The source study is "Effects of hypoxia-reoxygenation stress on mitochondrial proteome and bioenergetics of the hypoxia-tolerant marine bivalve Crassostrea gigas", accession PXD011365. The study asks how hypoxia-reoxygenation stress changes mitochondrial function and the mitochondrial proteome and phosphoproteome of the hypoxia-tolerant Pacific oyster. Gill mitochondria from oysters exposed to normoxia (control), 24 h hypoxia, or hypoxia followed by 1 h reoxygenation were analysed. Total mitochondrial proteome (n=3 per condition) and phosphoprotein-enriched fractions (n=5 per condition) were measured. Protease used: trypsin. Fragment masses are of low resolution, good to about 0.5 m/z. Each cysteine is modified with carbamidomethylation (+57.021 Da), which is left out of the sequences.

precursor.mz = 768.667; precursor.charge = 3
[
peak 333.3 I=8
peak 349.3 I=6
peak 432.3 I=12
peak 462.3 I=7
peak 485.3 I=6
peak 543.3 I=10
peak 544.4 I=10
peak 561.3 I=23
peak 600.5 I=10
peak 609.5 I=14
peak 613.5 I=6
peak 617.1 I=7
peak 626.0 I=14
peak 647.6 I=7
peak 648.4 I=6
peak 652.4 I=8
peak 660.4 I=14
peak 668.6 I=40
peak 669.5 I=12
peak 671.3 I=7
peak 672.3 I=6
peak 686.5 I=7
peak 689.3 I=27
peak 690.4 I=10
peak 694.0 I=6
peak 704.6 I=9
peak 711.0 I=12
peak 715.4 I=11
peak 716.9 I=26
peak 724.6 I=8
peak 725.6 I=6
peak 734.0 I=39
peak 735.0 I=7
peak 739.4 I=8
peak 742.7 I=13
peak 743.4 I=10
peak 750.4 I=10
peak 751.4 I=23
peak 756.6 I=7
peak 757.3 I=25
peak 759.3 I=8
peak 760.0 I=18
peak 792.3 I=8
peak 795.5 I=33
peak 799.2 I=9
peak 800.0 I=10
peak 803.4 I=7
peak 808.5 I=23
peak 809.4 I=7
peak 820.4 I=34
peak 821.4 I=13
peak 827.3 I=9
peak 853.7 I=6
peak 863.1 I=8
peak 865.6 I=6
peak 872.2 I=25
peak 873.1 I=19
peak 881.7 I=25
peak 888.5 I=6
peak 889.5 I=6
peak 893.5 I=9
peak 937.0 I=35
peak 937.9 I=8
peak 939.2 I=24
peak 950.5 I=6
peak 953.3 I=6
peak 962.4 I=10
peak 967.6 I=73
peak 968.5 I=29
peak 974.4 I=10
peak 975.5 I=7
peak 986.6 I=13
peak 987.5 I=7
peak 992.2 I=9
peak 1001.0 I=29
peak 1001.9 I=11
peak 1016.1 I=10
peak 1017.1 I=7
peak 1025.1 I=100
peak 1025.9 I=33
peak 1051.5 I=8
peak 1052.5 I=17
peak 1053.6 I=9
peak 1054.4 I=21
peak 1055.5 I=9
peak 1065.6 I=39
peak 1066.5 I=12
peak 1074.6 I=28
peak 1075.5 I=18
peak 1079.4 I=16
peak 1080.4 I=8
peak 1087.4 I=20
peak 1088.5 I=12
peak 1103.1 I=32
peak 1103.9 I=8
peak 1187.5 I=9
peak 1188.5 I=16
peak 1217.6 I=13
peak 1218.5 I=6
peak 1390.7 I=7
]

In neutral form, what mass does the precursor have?
Subtract 1.00728 from the m/z and multiply the result by 3: 2302.979 Da.

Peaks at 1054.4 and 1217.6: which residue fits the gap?
For a gap of 163.2, the match is tyrosine (Y), with residue mass 163.1.

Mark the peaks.
| m/z | ion |
|---|---|
| 432.3 | y3 +QER |
| 561.3 | y4 +E |
| 689.3 | y5 +Q |
| 820.4 | y6 +M |
| 967.6 | y7 +F |
| 1054.4 | y8 +S |
| 1217.6 | y9 +Y |
| 609.5 | y9++ |
| 739.4 | y11++ +FI |
| 827.3 | b8 |
| 974.4 | b9 +F |
| 1087.4 | b10 +I |
| 544.4 | b10++ |
| 626.0 | b11++ +Y |
| 808.5 | b14++ +SFM |
| 937.0 | b16++ +QE |
| 1001.0 | b17++ +Q |
| 1065.6 | b18++ +E |
| 543.3 | y4-H2O |
| 671.3 | y5-H2O |
| 803.4 | y6-NH3 |
| 950.5 | y7-NH3 |
| 660.4 | b12-H2O++ |
| 734.0 | b13-H2O++ |
| 690.4 | y5 M+1 |
| 821.4 | y6 M+1 |
| 968.5 | y7 M+1 |
| 975.5 | b9 M+1 |
| 1055.5 | y8 M+1 |
| 1088.5 | b10 M+1 |
| 1218.5 | y9 M+1 |

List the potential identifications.
THDADATDFIYSFMQEQER
Estimated confidence: 99%

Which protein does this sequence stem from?
Uncharacterized protein (A0A8W8LZ51), residues 249 to 267; the same sequence is also encoded elsewhere (other genes: 3).

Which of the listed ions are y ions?
y3, y4, y5, y6, y7, y8, y9 and y11.

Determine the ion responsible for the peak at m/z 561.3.
m/z 561.3 is identified as y4, representing the last 4 residues (EQER), charge 1+.

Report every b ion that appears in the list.
b8, b9, b10, b11, b14, b16, b17 and b18.